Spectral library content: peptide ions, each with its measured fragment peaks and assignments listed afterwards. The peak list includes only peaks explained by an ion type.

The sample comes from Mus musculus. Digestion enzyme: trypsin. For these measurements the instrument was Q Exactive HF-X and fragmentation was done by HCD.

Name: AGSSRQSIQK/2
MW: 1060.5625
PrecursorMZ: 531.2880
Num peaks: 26
84.045 99 Imm-Q-NH3
84.082 440 Imm-K-NH3
86.097 146 Imm-L/I
101.072 183 a2+
129.067 77 b2+
129.103 999 y1-H2O+
130.087 210 y1-NH3+
147.113 438 y1+
257.161 181 y2-H2O+
258.145 258 y2-NH3+
275.173 122 y2+
328.659 45 b7-H2O++
337.664 37 b7++
385.203 57 b8-H2O++
394.206 47 b8++
458.238 62 b9++
459.233 54 b5+
487.261 45 y9-NH3++
495.770 104 y9++
522.285 241 p-H2O++
522.779 294 p-NH3++
587.283 41 b6+
674.323 126 b7+
759.411 157 a8+
787.407 283 b8+
915.464 157 b9+
Estimated probability: 0.99

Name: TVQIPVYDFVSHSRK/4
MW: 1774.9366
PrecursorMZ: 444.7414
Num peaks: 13
136.076 868 Imm-Y
173.128 513 a2+
201.123 237 b2+
307.671 216 y5++
329.180 999 b3+
430.741 359 y7++
442.264 474 b4+
488.253 399 y8++
527.303 227 y4+
539.317 320 b5+
569.784 649 y9++
614.335 960 y5+
713.400 349 y6+
Estimated probability: 0.99

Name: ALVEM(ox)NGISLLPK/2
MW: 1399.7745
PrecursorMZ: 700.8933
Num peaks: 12
102.055 158 Imm-E
129.102 999 y1-H2O+
130.086 110 y1-NH3+
147.113 175 y1+
157.133 269 a2+
185.128 322 b2+
226.155 73 y2-H2O+
244.165 382 y2+
357.250 53 y3+
557.363 97 y5+
841.513 61 y8+
1117.581 78 y10+
Estimated probability: 0.99

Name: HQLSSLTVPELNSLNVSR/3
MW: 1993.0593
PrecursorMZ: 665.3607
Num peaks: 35
173.128 77 internal LS-CO
175.119 67 y1+
199.107 222 internal PE-CO
201.123 44 internal LS
215.139 93 internal LT
227.102 423 internal PE
243.136 55 internal EL
262.150 66 y2+
266.124 163 b2+
340.187 100 internal PEL
375.200 171 b7-H2O++
379.208 64 b3+
384.206 62 b7++
448.228 44 b4-H2O+
454.230 69 internal PELN
466.241 60 b4+
475.264 153 y4+
535.260 81 b5-H2O+
553.273 148 b5+
556.291 105 y10-NH3++
564.804 403 y10++
588.348 140 y5+
648.345 104 b6-H2O+
675.379 253 y6+
749.394 626 b7-H2O+
767.404 254 b7+
789.421 497 y7+
848.465 241 b8-H2O+
866.477 228 b8+
902.505 404 y8+
1014.516 63 y9-NH3+
1031.549 233 y9+
1092.573 76 b10+
1111.576 82 y10-NH3+
1128.601 999 y10+
Estimated probability: 0.99

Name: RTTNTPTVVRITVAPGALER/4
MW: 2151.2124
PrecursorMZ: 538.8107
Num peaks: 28
155.081 103 internal PG
173.128 127 internal TV-CO
175.119 185 y1+
201.123 212 internal TV
226.119 86 internal APG
304.161 70 y2+
321.681 917 y6++
417.247 138 y3+
473.245 374 b4+
488.282 165 y4+
545.303 750 y5+
556.283 102 b5-H2O+
574.294 230 b5+
641.388 75 y12++
642.356 999 y6+
661.883 154 b12-H2O++
670.883 240 b12++
690.918 159 y13++
711.414 121 b13-H2O++
713.388 76 y7+
720.422 402 b13++
741.446 223 y14++
746.934 138 b14-H2O++
755.937 601 b14++
780.962 81 y15-H2O++
781.468 102 y15-H2O++ M+1
789.969 556 y15++
824.463 165 b16-NH3++
Estimated probability: 0.99